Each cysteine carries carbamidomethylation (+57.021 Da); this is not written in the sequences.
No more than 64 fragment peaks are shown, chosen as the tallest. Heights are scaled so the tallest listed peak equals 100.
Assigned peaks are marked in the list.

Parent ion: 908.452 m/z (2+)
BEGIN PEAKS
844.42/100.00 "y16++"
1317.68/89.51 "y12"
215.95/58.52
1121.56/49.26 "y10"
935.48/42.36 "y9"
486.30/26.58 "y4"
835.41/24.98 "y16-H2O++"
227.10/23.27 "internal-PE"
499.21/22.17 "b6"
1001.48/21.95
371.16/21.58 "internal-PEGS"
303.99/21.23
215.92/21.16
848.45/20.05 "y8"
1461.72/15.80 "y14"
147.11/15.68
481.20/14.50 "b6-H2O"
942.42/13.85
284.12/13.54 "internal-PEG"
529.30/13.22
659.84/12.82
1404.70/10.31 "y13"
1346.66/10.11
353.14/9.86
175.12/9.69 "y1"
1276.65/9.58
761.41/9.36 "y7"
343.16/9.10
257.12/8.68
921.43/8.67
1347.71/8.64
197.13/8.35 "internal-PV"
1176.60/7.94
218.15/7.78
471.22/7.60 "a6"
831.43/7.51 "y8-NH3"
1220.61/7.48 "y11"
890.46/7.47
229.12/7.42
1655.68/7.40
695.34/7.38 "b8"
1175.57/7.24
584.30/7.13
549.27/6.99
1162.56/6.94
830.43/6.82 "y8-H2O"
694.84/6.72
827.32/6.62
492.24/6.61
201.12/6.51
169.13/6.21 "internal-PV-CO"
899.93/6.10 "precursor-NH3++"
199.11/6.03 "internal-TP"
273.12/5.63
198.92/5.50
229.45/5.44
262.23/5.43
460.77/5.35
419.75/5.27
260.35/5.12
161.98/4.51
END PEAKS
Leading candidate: GAPEGSPVWSSSSTPTLR (confidence 99%)
Matched intensity: 60%; Backbone bonds with an ion: 11 of 17; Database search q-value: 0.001; Protein match: GRAM domain containing 1B (GRAMD1B, A0A3Q1LXS5); Location: 22-39; Neutral mass: 1814.889 Da

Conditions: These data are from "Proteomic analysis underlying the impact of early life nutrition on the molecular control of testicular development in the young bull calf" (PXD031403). The sample derives from Bos taurus. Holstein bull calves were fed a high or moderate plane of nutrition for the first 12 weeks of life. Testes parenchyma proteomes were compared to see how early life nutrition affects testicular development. The sample: material: testes parenchyma. Enzyme: trypsin. Instrument used: Q Exactive. Fragmentation used: HCD.